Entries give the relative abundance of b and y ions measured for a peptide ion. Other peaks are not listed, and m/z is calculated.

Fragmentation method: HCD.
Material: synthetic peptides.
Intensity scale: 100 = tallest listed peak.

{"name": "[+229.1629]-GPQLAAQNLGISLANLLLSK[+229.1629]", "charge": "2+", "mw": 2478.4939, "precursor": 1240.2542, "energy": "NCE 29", "data": [[376.276,67,"y1"],[463.308,100,"y2"],[512.303,33,"b3"],[576.392,67,"y3"],[625.387,67,"b4"],[689.476,33,"y4"],[696.424,100,"b5"],[767.461,67,"b6"],[895.520,67,"b7"],[916.603,33,"y6"],[987.640,33,"y7"],[1009.563,67,"b8"],[1122.647,100,"b9"],[1179.668,33,"b10"],[1187.756,100,"y9"],[1292.752,100,"b11"],[1357.862,100,"y11"],[1470.946,33,"y12"],[1584.989,33,"y13"],[1713.047,33,"y14"],[1784.084,33,"y15"],[1791.033,33,"b16"],[1855.121,33,"y16"]]}

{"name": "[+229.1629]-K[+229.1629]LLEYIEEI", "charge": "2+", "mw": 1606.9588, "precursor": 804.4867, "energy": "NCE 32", "data": [[132.102,7,"y1"],[261.145,3,"y2"],[390.187,3,"y3"],[471.823,41,"b4(2+)"],[553.355,84,"b5(2+)"],[587.428,6,"b1"],[609.897,70,"b6(2+)"],[674.418,100,"b7(2+)"],[700.512,4,"b2"],[738.939,86,"b8(2+)"],[813.596,5,"b3"],[942.639,10,"b4"],[1105.702,13,"b5"],[1218.786,8,"b6"],[1347.829,5,"b7"]]}

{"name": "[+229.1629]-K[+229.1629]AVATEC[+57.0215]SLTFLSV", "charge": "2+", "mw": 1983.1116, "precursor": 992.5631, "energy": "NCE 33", "data": [[205.118,7,"y2"],[318.202,2,"y3"],[587.428,5,"b1"],[609.849,20,"b7(2+)"],[653.365,57,"b8(2+)"],[658.465,3,"b2"],[709.908,57,"b9(2+)"],[757.534,7,"b3"],[760.431,100,"b10(2+)"],[828.571,5,"b4"],[833.966,18,"b11(2+)"],[890.508,11,"b12(2+)"],[929.618,3,"b5"],[934.024,3,"b13(2+)"],[1058.661,5,"b6"],[1218.692,3,"b7"],[1305.724,5,"b8"],[1418.808,5,"b9"],[1519.855,3,"b10"]]}

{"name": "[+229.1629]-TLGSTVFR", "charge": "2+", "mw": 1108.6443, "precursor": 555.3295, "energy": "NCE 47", "data": [[175.119,100,"y1"],[322.187,16,"y2"],[331.218,40,"b1"],[421.256,13,"y3"],[444.302,21,"b2"],[501.323,42,"b3"],[522.303,5,"y4"],[588.355,59,"b4"],[609.336,6,"y5"],[666.357,14,"y6"],[689.403,47,"b5"],[779.441,13,"y7"],[788.472,5,"b6"]]}

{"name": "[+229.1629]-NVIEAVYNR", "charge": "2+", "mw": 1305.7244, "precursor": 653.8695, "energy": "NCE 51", "data": [[175.119,59,"y1"],[289.162,14,"y2"],[344.213,100,"b1"],[443.282,84,"b2"],[452.225,6,"y3"],[551.294,2,"y4"],[556.366,45,"b3"],[622.331,9,"y5"],[685.408,67,"b4"],[756.445,14,"b5"],[855.514,1,"b6"]]}

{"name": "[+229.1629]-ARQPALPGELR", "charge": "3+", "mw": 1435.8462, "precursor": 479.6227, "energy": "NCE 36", "data": [[175.119,47,"y1"],[229.158,29,"b2(2+)"],[286.164,27,"y5(2+)"],[288.203,89,"y2"],[293.187,17,"b3(2+)"],[301.207,3,"b1"],[341.714,4,"b4(2+)"],[377.232,33,"b5(2+)"],[417.246,2,"y3"],[426.751,1,"y8(2+)"],[433.774,36,"b6(2+)"],[457.308,12,"b2"],[474.267,16,"y4"],[482.301,6,"b7(2+)"],[510.811,31,"b8(2+)"],[571.320,100,"y5"],[575.333,90,"b9(2+)"],[585.367,3,"b3"],[631.875,10,"b10(2+)"],[682.420,2,"b4"],[684.404,17,"y6"],[753.457,11,"b5"],[755.441,8,"y7"],[852.494,32,"y8"],[866.541,17,"b6"],[980.552,5,"y9"],[1020.615,2,"b8"],[1149.658,4,"b9"]]}

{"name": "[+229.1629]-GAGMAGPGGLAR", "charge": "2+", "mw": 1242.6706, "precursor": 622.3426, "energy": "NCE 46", "data": [[175.119,100,"y1"],[246.156,9,"y2"],[287.192,27,"b1"],[358.229,16,"b2"],[359.240,5,"y3"],[415.250,45,"b3"],[416.262,13,"y4"],[546.291,73,"b4"],[570.336,11,"y6"],[617.328,40,"b5"],[627.357,14,"y7"],[674.349,94,"b6"],[698.394,10,"y8"],[828.424,14,"b8"],[829.435,8,"y9"],[885.445,28,"b9"],[886.456,16,"y10"],[957.493,6,"y11"],[998.529,5,"b10"]]}

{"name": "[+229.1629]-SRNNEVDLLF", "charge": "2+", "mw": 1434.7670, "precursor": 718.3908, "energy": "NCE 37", "data": [[166.086,2,"y1"],[279.170,2,"y2"],[415.720,8,"b5(2+)"],[465.254,2,"b6(2+)"],[522.767,100,"b7(2+)"],[579.309,14,"b8(2+)"],[635.851,4,"b9(2+)"],[830.432,3,"b5"],[929.500,1,"b6"],[1044.527,24,"b7"],[1157.611,5,"b8"]]}

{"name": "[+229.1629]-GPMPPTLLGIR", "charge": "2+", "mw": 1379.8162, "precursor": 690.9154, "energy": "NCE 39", "data": [[175.119,57,"y1"],[287.192,66,"b1"],[288.203,6,"y2"],[345.224,11,"y3"],[384.244,13,"b2"],[385.250,4,"y7(2+)"],[433.777,15,"y8(2+)"],[458.309,10,"y4"],[515.285,100,"b3"],[547.823,1,"y10(2+)"],[571.393,6,"y5"],[612.338,4,"b4"],[672.440,4,"y6"],[769.493,17,"y7"],[810.438,33,"b6"],[866.546,72,"y8"],[923.522,29,"b7"],[997.586,6,"y9"],[1036.606,12,"b8"],[1093.628,21,"b9"],[1094.639,45,"y10"]]}